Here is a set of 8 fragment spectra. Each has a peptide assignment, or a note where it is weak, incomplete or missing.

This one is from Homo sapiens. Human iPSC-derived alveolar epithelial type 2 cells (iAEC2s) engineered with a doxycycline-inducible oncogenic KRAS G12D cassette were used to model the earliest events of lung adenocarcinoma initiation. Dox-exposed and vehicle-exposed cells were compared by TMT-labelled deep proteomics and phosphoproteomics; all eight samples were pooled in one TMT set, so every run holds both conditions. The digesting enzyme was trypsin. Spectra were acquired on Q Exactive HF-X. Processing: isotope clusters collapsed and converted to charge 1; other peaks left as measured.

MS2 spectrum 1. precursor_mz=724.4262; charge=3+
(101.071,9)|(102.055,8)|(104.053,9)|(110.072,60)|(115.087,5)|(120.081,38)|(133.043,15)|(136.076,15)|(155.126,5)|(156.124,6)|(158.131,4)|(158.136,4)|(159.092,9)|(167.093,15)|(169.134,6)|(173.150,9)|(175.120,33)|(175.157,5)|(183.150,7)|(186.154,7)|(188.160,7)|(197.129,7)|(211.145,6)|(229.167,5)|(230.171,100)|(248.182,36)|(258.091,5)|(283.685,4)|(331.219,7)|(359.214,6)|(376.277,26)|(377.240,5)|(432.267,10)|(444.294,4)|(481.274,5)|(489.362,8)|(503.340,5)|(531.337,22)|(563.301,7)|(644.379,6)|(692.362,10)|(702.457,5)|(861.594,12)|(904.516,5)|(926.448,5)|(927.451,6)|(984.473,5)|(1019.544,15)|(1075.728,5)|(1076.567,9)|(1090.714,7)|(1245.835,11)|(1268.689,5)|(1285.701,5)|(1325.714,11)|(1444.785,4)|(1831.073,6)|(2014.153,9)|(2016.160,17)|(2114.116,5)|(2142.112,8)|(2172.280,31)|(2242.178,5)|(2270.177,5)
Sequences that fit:
* (+229.16)-EGFFTN(+0.98)GLTLGAK(+229.16)K(+229.16) (confidence 0.65)
Assigned peaks: Imm-E at 102.06, Imm-F at 120.08, tag ion at 230.17, a1 at 331.22, b1 at 359.21, y1 at 376.28, b3 at 563.30, b4-18 at 692.36, y4 at 861.59, b6 at 926.45, y6 at 1075.73, y8 at 1245.84

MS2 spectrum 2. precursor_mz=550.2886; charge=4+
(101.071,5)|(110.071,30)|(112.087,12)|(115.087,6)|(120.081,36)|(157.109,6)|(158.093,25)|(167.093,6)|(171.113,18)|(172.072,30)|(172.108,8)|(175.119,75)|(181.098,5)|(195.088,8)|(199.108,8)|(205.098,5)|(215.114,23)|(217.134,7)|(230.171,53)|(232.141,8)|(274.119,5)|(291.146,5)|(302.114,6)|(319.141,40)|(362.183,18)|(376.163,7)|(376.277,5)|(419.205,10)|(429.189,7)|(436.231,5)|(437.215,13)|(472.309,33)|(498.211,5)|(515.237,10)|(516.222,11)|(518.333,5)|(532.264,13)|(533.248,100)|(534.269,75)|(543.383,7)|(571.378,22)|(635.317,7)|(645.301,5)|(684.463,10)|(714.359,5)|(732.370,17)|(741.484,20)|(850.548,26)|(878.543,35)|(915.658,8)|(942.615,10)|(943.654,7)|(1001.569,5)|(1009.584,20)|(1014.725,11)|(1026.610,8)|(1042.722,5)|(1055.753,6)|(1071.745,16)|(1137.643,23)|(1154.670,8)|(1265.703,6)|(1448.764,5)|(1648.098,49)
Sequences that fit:
* K(+229.16)NVLGHMQQGGSPTPFDR (confidence 0.90)
* (+229.16)-KNVLGHMQQGGSPTPFDR (confidence 0.10)
PTMs: a TMT 6/10/11-plex tag on K1 | Matched intensity: 57% | Residues the ladder does not order: K1-N2, G10-S12, F16-D17
Assigned peaks (best match): Imm-Q at 101.07, Imm-H at 110.07, Imm-R-17 at 112.09, Imm-F at 120.08, y1-18 at 157.11, y1-17 at 158.09, GH-28 internal at 167.09, LG internal at 171.11, y1 at 175.12, PT-18 internal at 181.10, GH internal at 195.09, PT internal at 199.11, tag ion at 230.17, y3-18 at 419.21, y3 at 437.22, b2 at 472.31, y4 at 534.27, a3 at 543.38, b3 at 571.38, y5 at 635.32, b4 at 684.46, y6-18 at 714.36, y6 at 732.37, b5 at 741.48, a6 at 850.55, b6 at 878.54, b7 at 1009.58, b8 at 1137.64, b9 at 1265.70, b12-18 at 1448.76

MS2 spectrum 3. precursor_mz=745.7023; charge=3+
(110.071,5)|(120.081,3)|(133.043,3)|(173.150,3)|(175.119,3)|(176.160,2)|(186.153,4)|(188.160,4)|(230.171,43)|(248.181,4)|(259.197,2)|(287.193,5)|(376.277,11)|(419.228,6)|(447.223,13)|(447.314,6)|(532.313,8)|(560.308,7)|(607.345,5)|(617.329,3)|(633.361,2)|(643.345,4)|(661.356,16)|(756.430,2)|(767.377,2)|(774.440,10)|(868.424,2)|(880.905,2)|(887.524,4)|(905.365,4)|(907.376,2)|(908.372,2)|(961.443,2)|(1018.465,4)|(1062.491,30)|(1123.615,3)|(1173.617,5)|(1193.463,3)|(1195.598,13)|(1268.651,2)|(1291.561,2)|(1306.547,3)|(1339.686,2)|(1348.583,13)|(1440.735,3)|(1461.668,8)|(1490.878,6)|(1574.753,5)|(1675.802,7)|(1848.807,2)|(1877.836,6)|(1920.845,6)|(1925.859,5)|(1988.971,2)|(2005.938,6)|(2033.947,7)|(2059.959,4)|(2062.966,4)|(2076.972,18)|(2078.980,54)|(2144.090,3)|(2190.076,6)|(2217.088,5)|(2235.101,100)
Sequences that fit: unassigned

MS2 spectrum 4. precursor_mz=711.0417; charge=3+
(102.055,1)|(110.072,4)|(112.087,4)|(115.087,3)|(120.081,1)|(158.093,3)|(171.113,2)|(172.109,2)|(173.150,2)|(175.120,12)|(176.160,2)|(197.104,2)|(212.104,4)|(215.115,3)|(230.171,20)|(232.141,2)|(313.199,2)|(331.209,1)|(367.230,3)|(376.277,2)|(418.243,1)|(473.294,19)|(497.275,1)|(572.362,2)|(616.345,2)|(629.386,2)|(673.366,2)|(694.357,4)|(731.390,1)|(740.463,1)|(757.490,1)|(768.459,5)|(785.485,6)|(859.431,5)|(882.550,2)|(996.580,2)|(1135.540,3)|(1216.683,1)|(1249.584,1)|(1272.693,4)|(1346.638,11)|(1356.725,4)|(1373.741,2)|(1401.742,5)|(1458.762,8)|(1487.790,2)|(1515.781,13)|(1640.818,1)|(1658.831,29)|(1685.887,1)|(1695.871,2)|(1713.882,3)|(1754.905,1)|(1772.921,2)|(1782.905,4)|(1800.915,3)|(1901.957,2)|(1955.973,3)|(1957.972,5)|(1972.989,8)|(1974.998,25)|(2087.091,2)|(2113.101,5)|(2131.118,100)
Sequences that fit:
* (+229.16)-KDVGRPNFEEGGPTSVGR (confidence 0.70)
* K(+229.16)DVGRPNFEEGGPTSVGR (confidence 0.25)
Assigned peaks (best match): Imm-E at 102.06, Imm-R-17 at 112.09, Imm-F at 120.08, y1-17 at 158.09, y1 at 175.12, PN internal at 212.10, y2-17 at 215.12, tag ion at 230.17, y2 at 232.14, y3-18 at 313.20, y3 at 331.21, y4 at 418.24, b2 at 473.29, b3 at 572.36, y6 at 616.35, b4 at 629.39, y7 at 673.37, a5 at 757.49, b5-17 at 768.46, b5 at 785.49, y9 at 859.43, b7 at 996.58, y11 at 1135.54, y12 at 1249.58, b9 at 1272.69, y13 at 1346.64, a10 at 1373.74, b10 at 1401.74, b11 at 1458.76, a12 at 1487.79, b12 at 1515.78, y16-18 at 1640.82, y16 at 1658.83, a14 at 1685.89, b14-18 at 1695.87, b14 at 1713.88, a15 at 1772.92, b15-18 at 1782.91, b15 at 1800.92, parent at 2131.12

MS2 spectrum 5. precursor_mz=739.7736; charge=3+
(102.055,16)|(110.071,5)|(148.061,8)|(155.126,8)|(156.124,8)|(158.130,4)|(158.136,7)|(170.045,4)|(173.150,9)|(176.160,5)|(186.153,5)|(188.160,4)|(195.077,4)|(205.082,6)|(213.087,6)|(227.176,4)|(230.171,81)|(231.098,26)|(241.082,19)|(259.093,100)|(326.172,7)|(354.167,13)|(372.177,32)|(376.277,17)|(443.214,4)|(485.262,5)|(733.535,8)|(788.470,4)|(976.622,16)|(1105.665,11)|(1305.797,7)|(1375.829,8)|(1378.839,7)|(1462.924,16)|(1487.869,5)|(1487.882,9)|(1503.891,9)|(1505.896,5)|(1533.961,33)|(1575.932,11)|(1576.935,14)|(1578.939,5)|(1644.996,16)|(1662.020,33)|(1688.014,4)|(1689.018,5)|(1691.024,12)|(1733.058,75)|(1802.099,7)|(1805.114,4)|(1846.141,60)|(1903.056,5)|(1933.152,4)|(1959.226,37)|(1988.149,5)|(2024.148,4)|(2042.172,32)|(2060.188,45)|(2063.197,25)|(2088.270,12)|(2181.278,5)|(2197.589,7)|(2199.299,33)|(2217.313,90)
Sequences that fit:
* EEILAQAK(+229.16)ENEK(+229.16)K(+229.16) (confidence 0.99)
PTMs: a TMT 6/10/11-plex tag on K8, a TMT 6/10/11-plex tag on K12 and a TMT 6/10/11-plex tag on K13 | Matched intensity: 66% | Residues the ladder does not order: N10-E11
Assigned peaks: a1 at 102.06, IL internal at 227.18, tag ion at 230.17, a2 at 231.10, b2-18 at 241.08, b2 at 259.09, b3-18 at 354.17, b3 at 372.18, y1 at 376.28, b4 at 485.26, y2 at 733.54, y4 at 976.62, y5 at 1105.67, y6 at 1462.92, y7 at 1533.96, y8-17 at 1645.00, y8 at 1662.02, y9 at 1733.06, y10 at 1846.14, y11 at 1959.23, y12 at 2088.27, parent at 2217.31

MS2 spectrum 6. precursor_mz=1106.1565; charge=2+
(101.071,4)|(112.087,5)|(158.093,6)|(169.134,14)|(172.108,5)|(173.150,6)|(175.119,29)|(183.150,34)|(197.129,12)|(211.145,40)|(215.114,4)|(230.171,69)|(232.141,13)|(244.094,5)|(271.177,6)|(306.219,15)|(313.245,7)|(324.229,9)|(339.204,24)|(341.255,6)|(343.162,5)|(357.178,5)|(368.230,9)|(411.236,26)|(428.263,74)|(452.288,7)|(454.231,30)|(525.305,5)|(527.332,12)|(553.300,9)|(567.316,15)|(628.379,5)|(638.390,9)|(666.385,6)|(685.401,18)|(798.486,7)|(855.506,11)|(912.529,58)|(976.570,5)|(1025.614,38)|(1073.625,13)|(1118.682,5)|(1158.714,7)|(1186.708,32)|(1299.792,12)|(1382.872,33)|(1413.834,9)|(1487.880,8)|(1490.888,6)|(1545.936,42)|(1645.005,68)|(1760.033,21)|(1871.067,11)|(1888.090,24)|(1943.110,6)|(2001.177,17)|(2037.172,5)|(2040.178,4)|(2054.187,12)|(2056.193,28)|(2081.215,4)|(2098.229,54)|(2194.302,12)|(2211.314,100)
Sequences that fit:
* LPLQDVYK(+229.16)IGGIGTVPVGR (confidence 0.99)
PTMs: a TMT 6/10/11-plex tag on K8 | Matched intensity: 88% | Residues the ladder does not order: P16-V17
Assigned peaks: Imm-Q at 101.07, Imm-R-17 at 112.09, y1-17 at 158.09, VP-28 internal at 169.13, y1 at 175.12, a2 at 183.15, VP internal at 197.13, b2 at 211.15, y2-17 at 215.11, tag ion at 230.17, y2 at 232.14, QD internal at 244.09, b3-18 at 306.22, b3 at 324.23, PLQ internal at 339.20, QDV internal at 343.16, LQD internal at 357.18, y4-17 at 411.24, y4 at 428.26, b4 at 452.29, PLQD internal at 454.23, y5 at 527.33, PLQDV internal at 553.30, b5 at 567.32, y6 at 628.38, a6 at 638.39, b6 at 666.39, y7 at 685.40, y8 at 798.49, y9 at 855.51, y10 at 912.53, y11 at 1025.61, a8 at 1158.71, b8 at 1186.71, b9 at 1299.79, y12 at 1382.87, b11 at 1413.83, y13 at 1545.94, y14 at 1645.01, y15 at 1760.03, y16-17 at 1871.07, y16 at 1888.09, y17 at 2001.18, y18-17 at 2081.22, y18 at 2098.23, parent at 2211.31

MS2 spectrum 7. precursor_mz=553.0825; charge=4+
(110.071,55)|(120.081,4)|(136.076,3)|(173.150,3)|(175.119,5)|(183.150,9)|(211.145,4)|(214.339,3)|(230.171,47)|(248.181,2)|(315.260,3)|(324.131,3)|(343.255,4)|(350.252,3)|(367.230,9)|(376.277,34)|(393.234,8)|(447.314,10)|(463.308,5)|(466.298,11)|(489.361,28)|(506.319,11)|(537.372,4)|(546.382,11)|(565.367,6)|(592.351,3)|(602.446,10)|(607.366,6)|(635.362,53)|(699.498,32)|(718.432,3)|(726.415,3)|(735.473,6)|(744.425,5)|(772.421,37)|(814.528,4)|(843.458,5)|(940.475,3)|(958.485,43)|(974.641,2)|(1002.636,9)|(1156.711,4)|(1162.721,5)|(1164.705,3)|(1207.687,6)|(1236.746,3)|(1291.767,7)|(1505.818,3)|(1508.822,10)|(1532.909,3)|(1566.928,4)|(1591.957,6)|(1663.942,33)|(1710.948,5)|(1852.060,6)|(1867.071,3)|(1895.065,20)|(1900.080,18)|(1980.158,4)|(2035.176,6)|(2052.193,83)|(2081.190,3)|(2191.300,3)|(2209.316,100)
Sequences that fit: none found

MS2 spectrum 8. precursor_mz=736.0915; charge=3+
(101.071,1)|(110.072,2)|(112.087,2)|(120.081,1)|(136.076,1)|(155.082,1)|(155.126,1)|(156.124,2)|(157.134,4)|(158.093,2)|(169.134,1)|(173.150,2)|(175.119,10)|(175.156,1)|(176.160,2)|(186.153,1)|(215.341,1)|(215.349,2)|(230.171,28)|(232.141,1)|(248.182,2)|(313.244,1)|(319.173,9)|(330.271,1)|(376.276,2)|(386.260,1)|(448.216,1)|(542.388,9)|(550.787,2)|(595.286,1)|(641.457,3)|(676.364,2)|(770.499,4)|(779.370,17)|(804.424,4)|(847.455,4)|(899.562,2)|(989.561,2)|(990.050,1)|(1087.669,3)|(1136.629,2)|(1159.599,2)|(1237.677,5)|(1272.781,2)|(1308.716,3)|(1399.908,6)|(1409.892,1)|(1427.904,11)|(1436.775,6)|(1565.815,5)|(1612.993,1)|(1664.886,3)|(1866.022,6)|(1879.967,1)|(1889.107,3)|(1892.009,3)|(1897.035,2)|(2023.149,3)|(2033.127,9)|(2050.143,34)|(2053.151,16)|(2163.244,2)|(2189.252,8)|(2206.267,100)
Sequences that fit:
* AIK(+229.16)VEQATK(+229.16)PSFESGR (confidence 0.99)
PTMs: a TMT 6/10/11-plex tag on K3 and a TMT 6/10/11-plex tag on K9 | Matched intensity: 63% | Residues the ladder does not order: A1-K3, P10-S11
Assigned peaks: Imm-Q at 101.07, Imm-R-17 at 112.09, Imm-F at 120.08, a2 at 157.13, y1-17 at 158.09, y1 at 175.12, tag ion at 230.17, y2 at 232.14, y3 at 319.17, y4 at 448.22, b3 at 542.39, y5 at 595.29, b4 at 641.46, b5 at 770.50, y7 at 779.37, y8 at 1136.63, y9 at 1237.68, y10 at 1308.72, a9 at 1399.91, b9-18 at 1409.89, b9 at 1427.90, y11 at 1436.78, y12 at 1565.82, y13 at 1664.89, parent at 2206.27